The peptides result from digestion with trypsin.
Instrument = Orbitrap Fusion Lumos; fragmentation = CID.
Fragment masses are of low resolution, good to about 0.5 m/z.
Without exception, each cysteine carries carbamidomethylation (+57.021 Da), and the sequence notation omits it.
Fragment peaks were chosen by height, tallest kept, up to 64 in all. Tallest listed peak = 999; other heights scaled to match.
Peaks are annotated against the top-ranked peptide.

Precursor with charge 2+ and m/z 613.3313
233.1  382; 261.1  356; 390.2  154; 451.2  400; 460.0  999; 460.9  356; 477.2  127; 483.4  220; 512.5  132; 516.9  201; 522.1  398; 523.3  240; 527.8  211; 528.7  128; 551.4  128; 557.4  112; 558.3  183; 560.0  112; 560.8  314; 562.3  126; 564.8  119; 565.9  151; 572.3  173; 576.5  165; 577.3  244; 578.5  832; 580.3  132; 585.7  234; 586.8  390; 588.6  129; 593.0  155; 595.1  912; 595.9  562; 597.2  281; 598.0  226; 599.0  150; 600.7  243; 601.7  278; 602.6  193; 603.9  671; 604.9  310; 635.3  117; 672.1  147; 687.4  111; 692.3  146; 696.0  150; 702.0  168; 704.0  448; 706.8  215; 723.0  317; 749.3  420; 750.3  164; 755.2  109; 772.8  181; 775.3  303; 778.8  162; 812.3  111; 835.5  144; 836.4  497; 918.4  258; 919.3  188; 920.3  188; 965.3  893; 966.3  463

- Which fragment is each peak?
  233.1 is a2+; 261.1 is b2+; 390.2 is b3+; 451.2 is y3+; 477.2 is b4+; 483.4 is y9++; 522.1 is y4+; 603.9 is parent-H2O++; 635.3 is y5+; 692.3 is y6+; 749.3 is y7+; 750.3 is y7+ M+1; 775.3 is b8+; 836.4 is y8+; 965.3 is y9+; 966.3 is y9+ M+1

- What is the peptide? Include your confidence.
  FIESGGIAYIR (prob. 0.99)

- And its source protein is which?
  Uncharacterized protein (PMACD_LOCUS3085, A0A821P116, Pieris macdunnoughi), residues 200 to 210; the same sequence is also encoded elsewhere (other genes: 1).

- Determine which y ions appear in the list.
  y3, y4, y5, y6, y7, y8 and y9.

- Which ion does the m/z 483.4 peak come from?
  At m/z 483.4: y9++, corresponding to the last 9 residues (ESGGIAYIR), charge 2+.